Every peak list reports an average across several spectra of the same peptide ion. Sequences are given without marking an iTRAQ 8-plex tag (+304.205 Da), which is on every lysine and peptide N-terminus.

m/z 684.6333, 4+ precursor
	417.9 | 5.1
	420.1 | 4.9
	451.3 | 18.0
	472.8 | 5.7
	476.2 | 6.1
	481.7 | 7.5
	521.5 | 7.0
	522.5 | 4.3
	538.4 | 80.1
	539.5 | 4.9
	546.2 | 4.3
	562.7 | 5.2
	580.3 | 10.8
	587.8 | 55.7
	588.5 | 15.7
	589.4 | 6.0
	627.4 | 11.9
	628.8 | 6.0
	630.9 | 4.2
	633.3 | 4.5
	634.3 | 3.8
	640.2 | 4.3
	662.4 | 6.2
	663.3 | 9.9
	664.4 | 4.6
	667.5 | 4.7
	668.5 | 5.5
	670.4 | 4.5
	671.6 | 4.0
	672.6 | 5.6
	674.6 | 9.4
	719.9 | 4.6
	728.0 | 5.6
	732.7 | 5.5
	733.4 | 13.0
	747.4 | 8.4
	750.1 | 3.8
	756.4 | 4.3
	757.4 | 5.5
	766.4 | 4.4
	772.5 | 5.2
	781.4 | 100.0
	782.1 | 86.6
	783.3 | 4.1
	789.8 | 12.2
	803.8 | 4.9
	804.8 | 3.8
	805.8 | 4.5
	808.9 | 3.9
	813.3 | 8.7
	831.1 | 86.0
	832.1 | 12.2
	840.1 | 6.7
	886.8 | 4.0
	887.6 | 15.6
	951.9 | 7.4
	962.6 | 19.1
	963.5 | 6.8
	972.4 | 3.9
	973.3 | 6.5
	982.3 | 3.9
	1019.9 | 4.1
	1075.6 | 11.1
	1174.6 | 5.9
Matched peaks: {"y1 +K": 451.3, "y2 +E": 580.3, "y10++": 781.4, "y11++ +V": 831.1, "y12++ +L": 887.6, "b4": 747.4, "b6 +SQ": 962.6, "b7 +L": 1075.6, "b7++": 538.4, "b8++ +V": 587.8, "y3-NH3": 662.4, "b9-H2O++": 627.4, "b6 isotope": 963.5}
Assignment: IESLSQLVPFFQFSEVEK 99%
PTMs: only the fixed ones
Chemical formula: C114[13C]14H199N27[15N]2O36
Calculated mass: 2734.5043 Da
Bonds covered: 6 of 17
Organism: Arabidopsis thaliana
Order taken from the database: I1-L4, S5-Q6, P9-V16

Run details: Organism: Arabidopsis thaliana. Fragmentation technique: CID. Low-resolution MS/MS; allow 0.5 m/z on fragment masses.